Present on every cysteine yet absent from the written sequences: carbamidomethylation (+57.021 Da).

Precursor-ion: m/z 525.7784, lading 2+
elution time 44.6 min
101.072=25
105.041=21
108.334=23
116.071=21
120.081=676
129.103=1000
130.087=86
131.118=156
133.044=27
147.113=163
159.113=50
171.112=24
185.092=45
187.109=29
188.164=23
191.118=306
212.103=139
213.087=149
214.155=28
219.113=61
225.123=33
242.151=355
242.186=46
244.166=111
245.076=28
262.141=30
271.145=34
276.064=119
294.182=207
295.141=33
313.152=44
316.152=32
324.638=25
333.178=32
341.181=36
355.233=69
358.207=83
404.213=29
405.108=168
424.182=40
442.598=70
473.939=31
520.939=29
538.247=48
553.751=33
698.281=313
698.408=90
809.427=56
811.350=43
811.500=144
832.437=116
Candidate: AFSVELAADK
Match confidence: very high, 99%
Modified residues: none; Monoisotopic mass: 1049.5393 Da; Share of listed intensity explained: 45%; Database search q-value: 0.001; Protein match: Alpha-2-macroglobulin domain-containing protein (HMPREF9195_01660, A0AA87NR55); Observed mass: 1049.542 Da; Order not shown by the fragments: A1-F2, S3-L6
Ions assigned:
- 129.10: y1-H2O
- 120.08: imm. F
- 191.12: a2
- 147.11: y1
- 832.44: y8
- 130.09: y1-NH3
- 219.11: b2
- 333.18: y3
- 316.15: y3-NH3
- 262.14: y2
- 404.21: y4

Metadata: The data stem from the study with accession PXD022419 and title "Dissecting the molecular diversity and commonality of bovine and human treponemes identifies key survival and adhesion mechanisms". Conditions of this sample: material: cell pellet. enzyme=trypsin. Acquired on Q Exactive.